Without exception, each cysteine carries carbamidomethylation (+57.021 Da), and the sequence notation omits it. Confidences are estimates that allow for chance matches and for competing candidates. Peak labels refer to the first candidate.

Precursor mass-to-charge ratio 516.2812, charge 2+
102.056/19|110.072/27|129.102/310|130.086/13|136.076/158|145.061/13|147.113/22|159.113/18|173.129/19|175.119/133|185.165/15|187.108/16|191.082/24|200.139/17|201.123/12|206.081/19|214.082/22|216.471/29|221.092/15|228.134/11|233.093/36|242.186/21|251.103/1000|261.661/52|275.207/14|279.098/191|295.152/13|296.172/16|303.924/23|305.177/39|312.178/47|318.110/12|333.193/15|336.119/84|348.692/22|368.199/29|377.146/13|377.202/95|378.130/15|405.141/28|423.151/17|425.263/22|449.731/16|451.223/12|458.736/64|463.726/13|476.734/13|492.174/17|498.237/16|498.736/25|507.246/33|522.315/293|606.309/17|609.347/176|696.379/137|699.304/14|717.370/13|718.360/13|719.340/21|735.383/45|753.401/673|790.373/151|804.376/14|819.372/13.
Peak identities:
147.113,y1
333.193,y2
719.340,y5
790.373,y6
242.186,b2
129.102,y1-H2O
130.086,y1-NH3
451.223,y7-NH3++
102.056,E immonium
Peptide candidates:
- LKAEEQWK (90%)
Modified residues: none; Formula: C47H74N12O14; Precursor error: +3.0 ppm; Intensity explained: 13%; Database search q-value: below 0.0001; Protein match: Phospholipid-transporting ATPase IC (Atp8b1, Q148W0); Protein's organism: Mus musculus; Measured neutral mass: 1030.548 Da

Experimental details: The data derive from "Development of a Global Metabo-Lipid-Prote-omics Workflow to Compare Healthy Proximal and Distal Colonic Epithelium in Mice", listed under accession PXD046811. In terms of species, the sample is from Mus musculus. MTBE/MeOH/NH4Cl extraction; protein pellet lysed in urea, reduced, alkylated, trypsin digested, C18 desalted; nanoLC Q Exactive HF-X, DDA, positive mode. Experimental condition: genotype: wild type; health: healthy. For digestion, trypsin was used. Instrument used: Q Exactive HF-X. Fragmentation used: HCD.